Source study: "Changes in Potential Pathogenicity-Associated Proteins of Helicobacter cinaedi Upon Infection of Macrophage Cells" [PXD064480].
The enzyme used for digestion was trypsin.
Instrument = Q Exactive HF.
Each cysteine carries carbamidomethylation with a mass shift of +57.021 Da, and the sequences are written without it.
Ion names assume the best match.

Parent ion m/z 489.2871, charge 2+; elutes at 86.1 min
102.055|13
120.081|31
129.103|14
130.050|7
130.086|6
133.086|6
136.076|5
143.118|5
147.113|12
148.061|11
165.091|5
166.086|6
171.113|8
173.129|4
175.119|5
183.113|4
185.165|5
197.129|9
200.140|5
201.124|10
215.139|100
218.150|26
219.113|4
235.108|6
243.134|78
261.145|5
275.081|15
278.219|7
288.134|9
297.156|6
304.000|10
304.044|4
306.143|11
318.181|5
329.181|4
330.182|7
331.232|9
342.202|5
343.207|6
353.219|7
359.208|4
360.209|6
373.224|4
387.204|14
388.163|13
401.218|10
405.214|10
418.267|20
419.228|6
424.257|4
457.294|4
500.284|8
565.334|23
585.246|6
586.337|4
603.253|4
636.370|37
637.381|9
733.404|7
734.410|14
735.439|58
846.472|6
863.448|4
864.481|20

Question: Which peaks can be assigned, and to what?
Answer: 102.06 is immonium E, 120.08 is immonium F, 129.10 is y1-H2O, 130.09 is y1-NH3, 143.12 is int. VA-CO, 147.11 is y1, 171.11 is int. VA, 200.14 is y2-H2O, 201.12 is y2-NH3, 215.14 is a2, 218.15 is y2, 219.11 is int. AF, 235.11 is int. FS, 243.13 is b2, 288.13 is int. AFS-H2O, 306.14 is int. AFS, 318.18 is int. VAF, 331.23 is y3, 342.20 is b3, 405.21 is int. VAFS, 418.27 is y4, 419.23 is int. AFSI, 565.33 is y5, 636.37 is y6, 735.44 is y7, 846.47 is y8-H2O, 864.48 is y8

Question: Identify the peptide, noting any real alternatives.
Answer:
1. LEVAFSIAK (very strong)

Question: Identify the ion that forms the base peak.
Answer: What appears at m/z 215.139 is a2, namely the first 2 residues (LE), charge 1+, minus CO.